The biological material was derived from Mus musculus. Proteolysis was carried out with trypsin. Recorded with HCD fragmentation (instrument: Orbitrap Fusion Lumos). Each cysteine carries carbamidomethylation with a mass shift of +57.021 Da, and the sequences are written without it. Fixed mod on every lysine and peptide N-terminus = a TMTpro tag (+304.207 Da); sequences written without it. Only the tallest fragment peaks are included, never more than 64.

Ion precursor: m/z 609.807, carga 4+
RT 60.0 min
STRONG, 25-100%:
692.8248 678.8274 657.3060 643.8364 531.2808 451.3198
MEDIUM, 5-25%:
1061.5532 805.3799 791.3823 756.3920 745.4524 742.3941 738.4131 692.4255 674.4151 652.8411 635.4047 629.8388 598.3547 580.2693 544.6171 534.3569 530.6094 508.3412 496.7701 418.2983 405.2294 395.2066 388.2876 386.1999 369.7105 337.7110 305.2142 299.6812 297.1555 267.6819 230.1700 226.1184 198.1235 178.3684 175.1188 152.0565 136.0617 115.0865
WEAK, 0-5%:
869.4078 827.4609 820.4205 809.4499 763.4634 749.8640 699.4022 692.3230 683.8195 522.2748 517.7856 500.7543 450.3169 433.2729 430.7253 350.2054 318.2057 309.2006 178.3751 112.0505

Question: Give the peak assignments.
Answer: int. PQ-CO at 198.1235, int. PQ at 226.1184, y2-CH4SO^2+ at 267.6819, int. APQ at 297.1555, y2^2+ at 299.6812, intact tag at 305.2142, y3-CH4SO^2+ at 318.2057, y3^2+ at 350.2054, y4-H2O^2+ at 369.7105, y5-H2O^2+ at 405.2294, b1 at 418.2983, y1 at 451.3198, b6^2+ at 496.7701, y7-H2O^2+ at 517.7856, b7-H3PO4^2+ at 531.2808, y2-CH4SO at 534.3569, b7^2+ at 580.2693, y2 at 598.3547, y3-CH4SO at 635.4047, b10-H3PO4^2+ at 643.8364, b9^2+ at 657.3060, b10-H2O^2+ at 683.8195, y4-CH4SO at 692.4255, b10^2+ at 692.8248, y3 at 699.4022, y4-H2O at 738.4131, b12-H3PO4^2+ at 756.3920, y5-CH4SO at 763.4634, b12^2+ at 805.3799, y5-H2O at 809.4499, b14-H3PO4^2+ at 820.4205, y5 at 827.4609, b14^2+ at 869.4078, b7-H3PO4 at 1061.5532

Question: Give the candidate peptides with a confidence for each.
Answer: {"LSSERDS(ph)PGAPQAGTM(ox)K": 0.95}

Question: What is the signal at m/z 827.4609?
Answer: You are looking at y5 at m/z 827.4609, which corresponds to the last 5 residues (AGTMK), charge 1+.

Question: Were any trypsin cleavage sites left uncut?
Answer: 1, namely after R5.

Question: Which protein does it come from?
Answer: Glutamate-rich protein 5 (Erich5, Q8K0S2), residues 155 to 171.